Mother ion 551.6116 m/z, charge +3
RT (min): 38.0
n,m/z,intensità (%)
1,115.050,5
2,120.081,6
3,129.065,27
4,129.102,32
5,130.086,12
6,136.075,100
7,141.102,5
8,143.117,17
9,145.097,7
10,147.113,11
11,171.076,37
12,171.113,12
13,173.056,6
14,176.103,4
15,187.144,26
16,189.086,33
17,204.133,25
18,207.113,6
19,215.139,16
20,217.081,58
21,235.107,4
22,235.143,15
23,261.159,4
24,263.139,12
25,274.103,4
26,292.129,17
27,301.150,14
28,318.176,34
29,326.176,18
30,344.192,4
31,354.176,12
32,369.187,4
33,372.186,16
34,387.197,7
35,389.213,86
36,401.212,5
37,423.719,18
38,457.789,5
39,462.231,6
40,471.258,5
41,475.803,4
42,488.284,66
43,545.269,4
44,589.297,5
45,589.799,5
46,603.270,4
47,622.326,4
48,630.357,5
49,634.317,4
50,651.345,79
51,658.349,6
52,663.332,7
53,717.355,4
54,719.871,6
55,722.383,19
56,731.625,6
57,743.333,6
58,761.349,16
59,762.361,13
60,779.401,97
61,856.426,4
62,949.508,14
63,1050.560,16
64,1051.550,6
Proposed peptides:
* TDGSK(gg)TGIGAYVANGK 99%
Modifications: a diglycine remnant of ubiquitin on K5
Intensity explained: 80%
Backbone bonds with an ion: 13 of 15
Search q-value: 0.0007
Neutral mass: 1651.813 Da
Termini: one end was not made by the enzyme
Order not fixed by the main ion series: T1-D2, S4-K5
Peak assignments:
y1 147.113
y2 204.133
y3 318.176
y4 389.213
y5 488.284
y6 651.345
y6++ 326.176
y7 722.383
y8 779.401
y10 949.508
y11 1050.560
b2 217.081
b3 274.103
b5 603.270
b7 761.349
y1-H2O 129.102
y1-NH3 130.086
y3-NH3 301.150
y4-NH3 372.186
y5-NH3 471.258
y6-NH3 634.317
b7-H2O 743.333
a2 189.086
int. GA 129.065
int. GI-CO 143.117
int. GI 171.113
int. DG 173.056
int. AY-CO 207.113
int. AY 235.107
int. YV-CO 235.143
int. YV 263.139
int. GAY 292.129
int. K(gg)T 344.192
int. GSK(gg)-H2O 369.187
int. GSK(gg) 387.197
int. K(gg)TG 401.212
imm(Y) 136.075

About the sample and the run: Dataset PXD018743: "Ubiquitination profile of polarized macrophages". Sample species: Mus musculus. The study profiles protein ubiquitination in mouse macrophages polarized by different stimuli. Macrophages treated with PBS (control), LPS (pro-inflammatory) or IL-4 (alternative stimulation) were subjected to ubiquitin-remnant (K-ε-GG) peptide enrichment and label-free LC-MS/MS, one run per condition. Sample conditions: material: macrophages; treatment: interleukin-4; extract: K-ε-GG ubiquitin remnant peptide enrichment. The protein sample was treated with trypsin for digestion. The peptide ions were fragmented by HCD; the mass spectrometer was Q Exactive.